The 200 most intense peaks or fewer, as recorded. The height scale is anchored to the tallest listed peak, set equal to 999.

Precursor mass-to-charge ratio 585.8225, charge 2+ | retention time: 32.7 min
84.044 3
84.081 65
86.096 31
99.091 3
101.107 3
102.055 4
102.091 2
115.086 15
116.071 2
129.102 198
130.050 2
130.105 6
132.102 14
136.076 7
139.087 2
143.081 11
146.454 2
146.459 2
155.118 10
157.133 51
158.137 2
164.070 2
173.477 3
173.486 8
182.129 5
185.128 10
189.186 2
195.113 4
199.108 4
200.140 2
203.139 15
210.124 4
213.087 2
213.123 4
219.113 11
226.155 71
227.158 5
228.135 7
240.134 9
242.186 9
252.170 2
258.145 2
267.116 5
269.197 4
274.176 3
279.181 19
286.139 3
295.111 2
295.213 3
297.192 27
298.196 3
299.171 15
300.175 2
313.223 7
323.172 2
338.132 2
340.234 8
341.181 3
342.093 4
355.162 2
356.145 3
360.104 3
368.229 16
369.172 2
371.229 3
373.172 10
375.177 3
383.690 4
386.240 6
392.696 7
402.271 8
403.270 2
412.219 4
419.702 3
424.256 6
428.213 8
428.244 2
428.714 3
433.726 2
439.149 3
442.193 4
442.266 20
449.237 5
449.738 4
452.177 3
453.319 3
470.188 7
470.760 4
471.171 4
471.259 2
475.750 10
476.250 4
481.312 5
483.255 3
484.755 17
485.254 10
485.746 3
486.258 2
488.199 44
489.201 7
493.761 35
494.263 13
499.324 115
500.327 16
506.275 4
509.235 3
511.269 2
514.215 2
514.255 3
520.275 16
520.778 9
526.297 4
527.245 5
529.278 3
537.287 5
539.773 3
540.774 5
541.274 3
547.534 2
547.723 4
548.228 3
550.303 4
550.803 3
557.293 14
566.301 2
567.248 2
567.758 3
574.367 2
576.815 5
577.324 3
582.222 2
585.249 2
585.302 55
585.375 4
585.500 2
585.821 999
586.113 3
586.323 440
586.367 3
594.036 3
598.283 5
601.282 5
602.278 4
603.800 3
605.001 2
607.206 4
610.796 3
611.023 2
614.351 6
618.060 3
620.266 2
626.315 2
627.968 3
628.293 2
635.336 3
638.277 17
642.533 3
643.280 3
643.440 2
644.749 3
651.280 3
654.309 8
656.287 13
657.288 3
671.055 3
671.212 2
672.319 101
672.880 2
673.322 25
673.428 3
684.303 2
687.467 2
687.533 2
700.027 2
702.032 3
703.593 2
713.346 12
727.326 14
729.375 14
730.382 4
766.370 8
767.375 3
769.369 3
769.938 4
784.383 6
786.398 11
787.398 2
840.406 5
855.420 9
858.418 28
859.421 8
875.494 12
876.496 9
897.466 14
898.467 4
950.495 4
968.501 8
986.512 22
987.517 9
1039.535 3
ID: ALKEDDPKAAL (secure, 99%)
Modified residues: none | Monoisotopic mass: 1169.6292 Da | Error: +1.1 ppm | Share of listed intensity explained: 76% | Cleavages seen: 10 of 10 | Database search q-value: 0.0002 | Organism: Homo sapiens | Neutral mass: 1169.630 Da | Order not fixed by the main ion series: none
Matched peaks:
84.044	imm E-H2O
84.081	imm K-NH3
86.096	imm L/I
101.107	imm K
102.055	imm E
115.086	AA-CO internal
132.102	y1
143.081	AA internal
157.133	a2
158.137	a2 13C
185.128	b2
200.140	KA internal
203.139	y2
213.087	DP internal
226.155	PK internal
227.158	PK internal 13C
240.134	KE-H2O internal
242.186	LK internal
258.145	KE internal
274.176	y3
295.213	b3-H2O
297.192	PKA internal
298.196	PKA internal 13C
313.223	b3
341.181	DPK internal
342.093	EDD-H2O internal
355.162	KED-H2O internal
360.104	EDD internal
368.229	PKAA internal
371.229	LKE internal
373.172	KED internal
402.271	y4
412.219	DPKA internal
424.256	b4-H2O
442.266	b4
449.237	b8(2+)
449.738	b8(2+) 13C
475.750	b9-H2O(2+)
476.250	b9-H2O(2+) 13C
484.755	b9(2+)
485.254	b9(2+) 13C
486.258	LKED internal
488.199	KEDD internal
489.201	KEDD internal 13C
493.761	y9(2+)
494.263	y9(2+) 13C
499.324	y5
500.327	y5 13C
511.269	b10-H2O(2+)
520.275	b10(2+)
520.778	b10(2+) 13C
550.303	y10(2+)
550.803	y10(2+) 13C
557.293	b5
576.815	precursor-H2O(2+)
585.821	precursor(2+)
586.323	precursor(2+) 13C
614.351	y6
654.309	b6-H2O
672.319	b6
673.322	b6 13C
729.375	y7
730.382	y7 13C
769.369	b7
840.406	y8-H2O
858.418	y8
859.421	y8 13C
897.466	b8
898.467	b8 13C
950.495	b9-H2O
968.501	b9
986.512	y9
987.517	y9 13C
1039.535	b10

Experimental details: Organism(s): Homo sapiens. Recorded for this sample: run type: fraction series; strain: SK-N-MC expressing HLA-A*02:01; material: cells; health: Ewing sarcoma; treatment: interferon gamma; dose: 100 IU/mL; time: 24 h; extract: HLA class I peptides (bb7.2 immunoprecipitation); fraction: 3. The samples were not digested with a protease. Instrument: Orbitrap Fusion, HCD.